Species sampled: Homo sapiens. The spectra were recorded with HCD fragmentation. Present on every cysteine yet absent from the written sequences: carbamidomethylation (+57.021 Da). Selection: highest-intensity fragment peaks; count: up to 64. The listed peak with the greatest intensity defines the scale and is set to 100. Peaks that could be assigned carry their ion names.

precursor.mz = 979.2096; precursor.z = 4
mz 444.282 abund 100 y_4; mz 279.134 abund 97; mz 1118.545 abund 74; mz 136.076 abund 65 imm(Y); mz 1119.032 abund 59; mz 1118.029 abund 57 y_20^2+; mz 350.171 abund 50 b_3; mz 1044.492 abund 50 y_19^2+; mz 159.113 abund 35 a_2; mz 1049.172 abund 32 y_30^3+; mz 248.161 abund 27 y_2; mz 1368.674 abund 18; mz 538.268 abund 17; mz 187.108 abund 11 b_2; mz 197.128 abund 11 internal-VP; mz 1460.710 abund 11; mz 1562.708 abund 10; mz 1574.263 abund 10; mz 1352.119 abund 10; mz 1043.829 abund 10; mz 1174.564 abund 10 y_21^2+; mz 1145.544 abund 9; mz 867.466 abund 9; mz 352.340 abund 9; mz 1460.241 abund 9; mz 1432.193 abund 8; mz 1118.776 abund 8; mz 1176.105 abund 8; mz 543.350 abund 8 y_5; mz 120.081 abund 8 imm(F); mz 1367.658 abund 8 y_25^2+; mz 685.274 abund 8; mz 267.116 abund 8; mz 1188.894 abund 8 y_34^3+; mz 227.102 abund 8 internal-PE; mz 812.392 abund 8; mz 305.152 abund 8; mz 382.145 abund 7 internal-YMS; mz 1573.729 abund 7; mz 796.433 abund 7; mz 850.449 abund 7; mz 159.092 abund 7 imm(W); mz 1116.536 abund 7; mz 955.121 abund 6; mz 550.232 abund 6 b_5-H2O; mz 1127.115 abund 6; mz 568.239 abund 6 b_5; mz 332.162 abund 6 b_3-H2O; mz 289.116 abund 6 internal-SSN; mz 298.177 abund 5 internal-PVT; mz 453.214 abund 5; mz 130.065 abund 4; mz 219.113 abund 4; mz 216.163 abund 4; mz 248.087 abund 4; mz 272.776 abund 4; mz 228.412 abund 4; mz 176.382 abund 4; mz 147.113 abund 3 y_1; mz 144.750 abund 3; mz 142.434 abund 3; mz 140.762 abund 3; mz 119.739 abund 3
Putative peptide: SVYMSSNPEGGAGSELIFGGYDHSHFSGSLNWVPVTK (90%)
PTMs: none
Elemental formula: C175H253N45O56S
Calculated mass: 3912.8054 Da
Precursor error: +1.0 ppm
Share of listed intensity explained: 52%
Cleavages seen: 12 of 36
From protein: Cathepsin E (CTSE, P14091)
Location: 216-252
Taxon: Homo sapiens
Precursor neutral mass: 3912.809 Da
Residues the ladder does not order: S1-V2, M4-S5, S6-N7, P8-A12, G13-L16, G19-W32, P34-V35